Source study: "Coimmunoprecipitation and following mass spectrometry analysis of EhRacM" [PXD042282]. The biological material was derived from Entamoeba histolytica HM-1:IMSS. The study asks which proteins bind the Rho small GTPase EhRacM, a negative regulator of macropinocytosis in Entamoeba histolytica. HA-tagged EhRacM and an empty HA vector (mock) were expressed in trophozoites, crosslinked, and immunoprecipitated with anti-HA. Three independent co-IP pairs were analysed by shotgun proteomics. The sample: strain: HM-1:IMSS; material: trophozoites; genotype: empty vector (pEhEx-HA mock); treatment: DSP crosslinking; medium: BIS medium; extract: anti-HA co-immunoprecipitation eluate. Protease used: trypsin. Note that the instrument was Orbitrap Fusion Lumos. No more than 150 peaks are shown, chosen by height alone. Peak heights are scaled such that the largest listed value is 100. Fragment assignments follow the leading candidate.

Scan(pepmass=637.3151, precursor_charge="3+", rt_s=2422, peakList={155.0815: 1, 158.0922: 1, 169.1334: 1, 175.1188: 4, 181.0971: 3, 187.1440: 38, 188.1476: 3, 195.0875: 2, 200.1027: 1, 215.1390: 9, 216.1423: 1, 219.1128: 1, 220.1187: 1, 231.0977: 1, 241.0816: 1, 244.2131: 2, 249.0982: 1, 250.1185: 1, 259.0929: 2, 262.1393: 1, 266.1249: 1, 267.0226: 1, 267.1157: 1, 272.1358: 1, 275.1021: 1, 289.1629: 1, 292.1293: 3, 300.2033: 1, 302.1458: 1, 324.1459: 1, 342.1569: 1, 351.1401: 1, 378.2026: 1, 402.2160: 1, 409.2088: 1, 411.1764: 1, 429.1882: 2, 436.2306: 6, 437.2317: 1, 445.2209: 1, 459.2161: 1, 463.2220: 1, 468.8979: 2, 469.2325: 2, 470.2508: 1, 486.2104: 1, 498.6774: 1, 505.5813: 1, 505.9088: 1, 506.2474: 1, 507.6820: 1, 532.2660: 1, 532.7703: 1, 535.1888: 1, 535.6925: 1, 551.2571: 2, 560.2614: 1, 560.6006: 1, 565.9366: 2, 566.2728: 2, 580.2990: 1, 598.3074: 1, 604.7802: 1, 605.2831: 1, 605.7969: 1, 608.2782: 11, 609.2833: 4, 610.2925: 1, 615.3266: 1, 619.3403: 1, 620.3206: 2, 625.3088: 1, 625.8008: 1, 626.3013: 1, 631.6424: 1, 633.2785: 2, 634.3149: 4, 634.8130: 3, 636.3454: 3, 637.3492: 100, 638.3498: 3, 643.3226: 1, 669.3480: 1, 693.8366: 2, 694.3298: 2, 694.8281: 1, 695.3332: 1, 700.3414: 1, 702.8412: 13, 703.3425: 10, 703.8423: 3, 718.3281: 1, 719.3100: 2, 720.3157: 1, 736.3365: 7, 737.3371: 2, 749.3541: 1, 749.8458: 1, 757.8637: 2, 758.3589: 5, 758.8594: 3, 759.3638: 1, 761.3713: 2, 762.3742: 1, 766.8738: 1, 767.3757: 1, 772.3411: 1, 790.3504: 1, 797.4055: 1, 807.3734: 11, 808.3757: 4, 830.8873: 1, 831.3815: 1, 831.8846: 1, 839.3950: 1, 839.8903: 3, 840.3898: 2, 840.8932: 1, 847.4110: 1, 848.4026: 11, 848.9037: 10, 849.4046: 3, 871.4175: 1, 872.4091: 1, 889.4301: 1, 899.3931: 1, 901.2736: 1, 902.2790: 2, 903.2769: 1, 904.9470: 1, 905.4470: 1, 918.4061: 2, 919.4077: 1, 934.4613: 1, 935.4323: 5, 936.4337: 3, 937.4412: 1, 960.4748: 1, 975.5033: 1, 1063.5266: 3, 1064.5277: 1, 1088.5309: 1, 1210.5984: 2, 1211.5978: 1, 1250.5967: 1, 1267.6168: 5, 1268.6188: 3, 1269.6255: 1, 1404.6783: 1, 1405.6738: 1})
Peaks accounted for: 175.1188 (y1 +R) | 289.1629 (y2 +N) | 436.2306 (y3 +F) | 551.2571 (y4 +D) | 608.2782 (y5 +G) | 736.3365 (y6 +Q) | 807.3734 (y7 +A) | 935.4323 (y8 +Q) | 1063.5266 (y9 +K) | 532.2660 (y9 2+) | 1210.5984 (y10 +F) | 605.7969 (y10 2+) | 1267.6168 (y11 +G) | 634.3149 (y11 2+) | 1404.6783 (y12 +H) | 702.8412 (y12 2+) | 766.8738 (y13 2+ +Q) | 848.4026 (y14 2+ +Y) | 565.9366 (y14 3+) | 904.9470 (y15 2+ +I) | 215.1390 (b2 +TI) | 378.2026 (b3 +Y) | 643.3226 (b5 +QH) | 700.3414 (b6 +G) | 847.4110 (b7 +F) | 975.5033 (b8 +K) | 158.0922 (y1-NH3) | 272.1358 (y2-NH3) | 718.3281 (y6-H2O) | 719.3100 (y6-NH3) | 790.3504 (y7-NH3) | 918.4061 (y8-NH3) | 459.2161 (y8-H2O 2+) | 1250.5967 (y11-NH3) | 625.8008 (y11-NH3 2+) | 693.8366 (y12-H2O 2+) | 694.3298 (y12-NH3 2+) | 757.8637 (y13-H2O 2+) | 758.3589 (y13-NH3 2+) | 839.3950 (y14-H2O 2+) | 839.8903 (y14-NH3 2+) | 625.3088 (b5-H2O) | 342.1569 (b6-NH3 2+) | 187.1440 (a2) | 615.3266 (a5) | 631.6424 (precursor-NH3 3+) | 195.0875 (HG internal) | 200.1027 (QA internal) | 266.1249 (QH internal) | 292.1293 (YQ internal) | 429.1882 (YQH internal) | 470.2508 (HGFK internal) | 486.2104 (YQHG internal) | 188.1476 (a2 M+1) | 216.1423 (b2 M+1) | 437.2317 (y3 M+1) | 532.7703 (y9 2+ M+1) | 566.2728 (y14 3+ M+1) | 609.2833 (y5 M+1) | 626.3013 (y11-NH3 2+ M+1) | 634.8130 (y11 2+ M+1) | 694.8281 (y12-NH3 2+ M+1) | 695.3332 (y12-NH3 2+ M+2) | 703.3425 (y12 2+ M+1) | 703.8423 (y12 2+ M+2) | 720.3157 (y6-NH3 M+1) | 737.3371 (y6 M+1) | 758.8594 (y13-NH3 2+ M+1) | 759.3638 (y13-NH3 2+ M+2) | 767.3757 (y13 2+ M+1) | 808.3757 (y7 M+1) | 840.3898 (y14-NH3 2+ M+1) | 840.8932 (y14-NH3 2+ M+2) | 848.9037 (y14 2+ M+1) | 849.4046 (y14 2+ M+2) | 905.4470 (y15 2+ M+1) | 919.4077 (y8-NH3 M+1) | 936.4337 (y8 M+1) | 937.4412 (y8 M+2) | 1064.5277 (y9 M+1) | 1211.5978 (y10 M+1) | 1268.6188 (y11 M+1) | 1269.6255 (y11 M+2) | 1405.6738 (y12 M+1)
ID: TIYQHGFKQAQGDFNR (confidence 0.99)
PTMs: none; Chemical formula: C85H124N26O25; Share of listed intensity explained: 60%; Cleavages seen: 15 of 15; Measured neutral mass: 1908.923 Da